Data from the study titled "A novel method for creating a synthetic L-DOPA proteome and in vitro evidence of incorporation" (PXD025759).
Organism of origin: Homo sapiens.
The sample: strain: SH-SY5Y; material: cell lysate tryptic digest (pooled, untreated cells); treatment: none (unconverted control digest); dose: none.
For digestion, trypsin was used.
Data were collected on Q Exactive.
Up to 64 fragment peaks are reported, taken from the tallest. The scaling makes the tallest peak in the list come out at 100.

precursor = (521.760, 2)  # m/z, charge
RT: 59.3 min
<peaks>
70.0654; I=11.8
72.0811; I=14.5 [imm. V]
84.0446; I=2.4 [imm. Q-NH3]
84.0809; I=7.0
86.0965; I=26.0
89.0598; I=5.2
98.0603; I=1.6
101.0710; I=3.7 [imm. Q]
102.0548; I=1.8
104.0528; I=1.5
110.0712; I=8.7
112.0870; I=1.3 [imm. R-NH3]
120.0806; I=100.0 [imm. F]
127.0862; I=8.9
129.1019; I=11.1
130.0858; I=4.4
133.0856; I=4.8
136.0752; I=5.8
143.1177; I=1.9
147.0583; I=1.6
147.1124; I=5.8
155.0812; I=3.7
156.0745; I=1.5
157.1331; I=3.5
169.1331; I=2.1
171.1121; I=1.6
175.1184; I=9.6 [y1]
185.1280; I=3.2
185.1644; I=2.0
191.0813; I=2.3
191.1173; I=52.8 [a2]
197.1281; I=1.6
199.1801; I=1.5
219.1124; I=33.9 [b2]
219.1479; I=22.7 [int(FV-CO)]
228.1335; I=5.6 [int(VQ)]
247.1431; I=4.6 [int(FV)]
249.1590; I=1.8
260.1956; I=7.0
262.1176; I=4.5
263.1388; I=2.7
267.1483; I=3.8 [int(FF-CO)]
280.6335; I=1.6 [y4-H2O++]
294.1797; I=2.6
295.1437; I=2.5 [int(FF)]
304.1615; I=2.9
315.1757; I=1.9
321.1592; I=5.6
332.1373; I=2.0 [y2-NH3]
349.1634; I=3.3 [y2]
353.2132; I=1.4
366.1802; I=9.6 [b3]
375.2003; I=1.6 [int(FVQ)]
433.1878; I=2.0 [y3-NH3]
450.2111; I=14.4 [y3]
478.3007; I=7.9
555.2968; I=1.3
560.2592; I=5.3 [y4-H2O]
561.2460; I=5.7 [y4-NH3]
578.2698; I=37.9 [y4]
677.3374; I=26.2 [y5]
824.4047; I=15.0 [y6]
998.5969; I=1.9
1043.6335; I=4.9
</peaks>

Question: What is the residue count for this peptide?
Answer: Length: 8 residues.

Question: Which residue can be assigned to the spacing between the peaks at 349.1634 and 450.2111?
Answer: Between the peaks lies a gap of 101.0477, matching threonine (T), for which the residue mass is 101.0477.

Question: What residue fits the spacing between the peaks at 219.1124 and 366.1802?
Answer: The peaks are 147.0678 apart, matching phenylalanine (F) with residue mass 147.0684.

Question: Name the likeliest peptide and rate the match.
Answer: AFFVQTC(+71.04)R [confident]

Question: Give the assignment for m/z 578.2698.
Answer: m/z 578.2698 is y4: the last 4 residues (QTCR), charge 1+.

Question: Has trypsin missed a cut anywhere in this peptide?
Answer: None.